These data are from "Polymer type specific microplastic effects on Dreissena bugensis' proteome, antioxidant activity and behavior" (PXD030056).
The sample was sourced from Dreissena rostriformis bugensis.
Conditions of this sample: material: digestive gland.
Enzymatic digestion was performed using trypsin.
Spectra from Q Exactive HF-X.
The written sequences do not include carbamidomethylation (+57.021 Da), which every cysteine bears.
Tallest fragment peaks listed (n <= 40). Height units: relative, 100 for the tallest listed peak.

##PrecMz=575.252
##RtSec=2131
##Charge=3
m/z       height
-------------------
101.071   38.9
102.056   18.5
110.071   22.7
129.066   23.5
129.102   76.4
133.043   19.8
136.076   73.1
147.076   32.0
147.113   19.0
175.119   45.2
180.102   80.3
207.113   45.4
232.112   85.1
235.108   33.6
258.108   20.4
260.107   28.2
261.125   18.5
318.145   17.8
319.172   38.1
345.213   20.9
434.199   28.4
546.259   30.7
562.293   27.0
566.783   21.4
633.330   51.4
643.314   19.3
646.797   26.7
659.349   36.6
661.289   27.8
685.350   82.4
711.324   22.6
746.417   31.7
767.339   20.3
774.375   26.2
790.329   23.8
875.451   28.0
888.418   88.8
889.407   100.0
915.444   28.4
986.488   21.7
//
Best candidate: SSQECEQEIAKDSGR
Certainty: 0.90
Modified residues: only the fixed ones; Formula: C66H110N22O30S; Share of listed intensity explained: 30%; Bond coverage: 10 of 14; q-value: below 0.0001; Protein: Vitellogenin domain-containing protein (DPMN_085284, A0A9D3YGL5); Neutral mass: 1722.734 Da
Fragment matches: 101.071: immonium Q, 102.056: immonium E, 133.043: immonium C(cam), 147.076: a2, 175.119: y1, 319.172: y3, 434.199: y4, 562.293: y5, 566.783: y10²⁺, 633.330: y6, 646.797: y11²⁺, 711.324: y12²⁺, 746.417: y7, 875.451: y8, 986.488: y9-NH3